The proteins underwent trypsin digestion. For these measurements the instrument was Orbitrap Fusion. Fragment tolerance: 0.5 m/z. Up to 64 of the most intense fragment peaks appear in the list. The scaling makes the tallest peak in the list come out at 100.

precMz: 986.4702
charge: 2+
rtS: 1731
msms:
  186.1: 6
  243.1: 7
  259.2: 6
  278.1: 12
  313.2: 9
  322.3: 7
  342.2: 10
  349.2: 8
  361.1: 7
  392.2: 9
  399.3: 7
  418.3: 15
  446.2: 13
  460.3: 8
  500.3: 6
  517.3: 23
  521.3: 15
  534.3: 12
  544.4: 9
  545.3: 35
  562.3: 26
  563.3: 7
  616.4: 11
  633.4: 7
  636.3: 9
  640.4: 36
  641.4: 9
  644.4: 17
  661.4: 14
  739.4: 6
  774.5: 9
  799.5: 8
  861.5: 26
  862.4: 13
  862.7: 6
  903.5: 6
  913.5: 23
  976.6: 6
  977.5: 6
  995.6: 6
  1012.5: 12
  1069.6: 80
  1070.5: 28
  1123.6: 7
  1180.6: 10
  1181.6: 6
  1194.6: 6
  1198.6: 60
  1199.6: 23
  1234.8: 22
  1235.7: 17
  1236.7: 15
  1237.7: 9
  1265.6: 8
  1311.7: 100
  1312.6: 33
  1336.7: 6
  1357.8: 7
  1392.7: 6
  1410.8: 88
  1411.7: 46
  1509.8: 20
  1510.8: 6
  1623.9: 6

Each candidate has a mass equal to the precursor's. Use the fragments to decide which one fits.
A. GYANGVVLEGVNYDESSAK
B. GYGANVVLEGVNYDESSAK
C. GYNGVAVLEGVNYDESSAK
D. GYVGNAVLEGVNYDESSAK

The answer is GYGANVVLEGVNYDESSAK, option B. b and y ions matched: 16 for A, 19 for B, 15 for C and 15 for D.

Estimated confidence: firm
Peak identities: 278.1 [b3] | 349.2 [b4] | 392.2 [y4] | 446.2 [b5-NH3] | 521.3 [y5] | 534.3 [a6] | 544.4 [b6-H2O] | 545.3 [b6-NH3] | 562.3 [b6] | 563.3 [b6 iso1] | 633.4 [a7] | 636.3 [y6] | 644.4 [b7-NH3] | 661.4 [b7] | 774.5 [b8] | 799.5 [y7] | 903.5 [b9] | 913.5 [y8] | 977.5 [precursor-H2O^2] | 995.6 [y9-NH3] | 1012.5 [y9] | 1069.6 [y10] | 1070.5 [y10 iso1] | 1180.6 [y11-H2O] | 1198.6 [y11] | 1199.6 [y11 iso1] | 1311.7 [y12] | 1312.6 [y12 iso1] | 1336.7 [b13] | 1392.7 [y13-H2O] | 1410.8 [y13] | 1411.7 [y13 iso1] | 1509.8 [y14] | 1510.8 [y14 iso1] | 1623.9 [y15]